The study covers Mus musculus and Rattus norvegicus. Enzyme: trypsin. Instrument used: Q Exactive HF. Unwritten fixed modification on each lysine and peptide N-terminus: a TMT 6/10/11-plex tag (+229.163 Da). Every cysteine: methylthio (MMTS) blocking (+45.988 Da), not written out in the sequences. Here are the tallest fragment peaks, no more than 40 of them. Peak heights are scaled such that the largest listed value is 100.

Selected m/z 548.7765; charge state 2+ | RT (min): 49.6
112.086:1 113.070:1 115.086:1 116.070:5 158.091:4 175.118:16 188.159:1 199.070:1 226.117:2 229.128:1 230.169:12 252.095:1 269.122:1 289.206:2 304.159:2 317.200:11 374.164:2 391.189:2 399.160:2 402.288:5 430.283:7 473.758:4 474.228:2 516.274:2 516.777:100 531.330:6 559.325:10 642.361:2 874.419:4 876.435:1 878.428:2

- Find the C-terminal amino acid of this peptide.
  Arginine (R).

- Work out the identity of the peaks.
  516.777 = p-CH4SO 2+ | 175.118 = y1 | 230.169 = whole tag | 317.200 = b1 | 559.325 = b3 | 430.283 = b2 | 531.330 = a3 | 402.288 = a2 | 158.091 = y1-NH3 | 642.361 = b4-CH4SO | 474.228 = y4-CH4SO | 304.159 = y2 | 289.206 = a1 | 391.189 = y3 | 374.164 = y3-NH3 | 112.086 = Imm-R-NH3

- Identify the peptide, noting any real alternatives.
  1) SLEM[Oxidation]SER (0.99)

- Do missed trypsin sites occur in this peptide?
  Count: 0.